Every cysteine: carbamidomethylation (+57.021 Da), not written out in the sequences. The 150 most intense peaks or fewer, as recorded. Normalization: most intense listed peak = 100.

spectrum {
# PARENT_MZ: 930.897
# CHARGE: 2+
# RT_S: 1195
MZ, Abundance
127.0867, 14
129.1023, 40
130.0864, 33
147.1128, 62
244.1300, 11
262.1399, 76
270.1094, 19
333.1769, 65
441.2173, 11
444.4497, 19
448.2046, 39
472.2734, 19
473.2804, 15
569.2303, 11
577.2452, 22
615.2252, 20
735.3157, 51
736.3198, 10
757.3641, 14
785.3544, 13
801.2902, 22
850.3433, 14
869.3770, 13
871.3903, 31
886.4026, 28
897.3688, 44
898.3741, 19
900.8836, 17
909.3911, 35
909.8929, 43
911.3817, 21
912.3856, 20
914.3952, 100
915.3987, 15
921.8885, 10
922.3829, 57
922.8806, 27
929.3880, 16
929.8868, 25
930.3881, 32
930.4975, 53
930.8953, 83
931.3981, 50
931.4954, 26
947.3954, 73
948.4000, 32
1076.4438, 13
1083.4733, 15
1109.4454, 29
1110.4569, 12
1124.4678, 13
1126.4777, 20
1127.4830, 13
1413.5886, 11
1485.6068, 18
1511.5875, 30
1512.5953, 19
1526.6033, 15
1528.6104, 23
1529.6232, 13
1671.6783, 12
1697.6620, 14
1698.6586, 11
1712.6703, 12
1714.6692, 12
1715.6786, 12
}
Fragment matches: 129.1023: y(1)-H2O, 130.0864: y(1)-NH3, 147.1128: y(1), 244.1300: y(2)-H2O, 262.1399: y(2), 270.1094: int. PDG, 333.1769: y(3), 448.2046: y(4), 569.2303: b(4)-NH3, 577.2452: y(5), 615.2252: int. PDGTED, 735.3157: y(7), 736.3198: y(7) isotope, 757.3641: a(6), 785.3544: b(6), 850.3433: y(8), 886.4026: a(7), 897.3688: b(7)-NH3, 898.3741: b(7)-NH3 isotope, 914.3952: b(7), 915.3987: b(7) isotope, 921.8885: prec-H2O^2+, 922.3829: prec-NH3^2+, 922.8806: prec-NH3^2+ isotope, 930.8953: prec^2+, 931.3981: prec^2+ isotope, 947.3954: y(9), 948.4000: y(9) isotope, 1076.4438: y(10), 1109.4454: b(9)-NH3, 1110.4569: b(9)-NH3 isotope, 1126.4777: b(9), 1127.4830: b(9) isotope, 1413.5886: b(12), 1511.5875: b(13)-NH3, 1512.5953: b(13)-NH3 isotope, 1528.6104: b(13), 1529.6232: b(13) isotope, 1697.6620: b(15)-NH3, 1698.6586: b(15)-NH3 isotope, 1714.6692: b(15), 1715.6786: b(15) isotope
Proposed sequence: [Carbamyl]-QREEQAEPDGTEDADK (confidence 99%)
Modified residues: carbamylation on the N-terminus
Calculated monoisotopic mass: 1859.7769 Da
Share of listed intensity explained: 71%
Organism: Homo sapiens
Measured neutral mass: 1859.779 Da

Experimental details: The sample was obtained from Homo sapiens. The sample: clinical group: histologically normal; time: adult; material: heart; extract: basic reversed-phase peptide fractionation; method: basic reversed-phase fractionation, LTQ Orbitrap Elite; fraction: 08. Protein digestion was performed with trypsin. Dissociation method: HCD.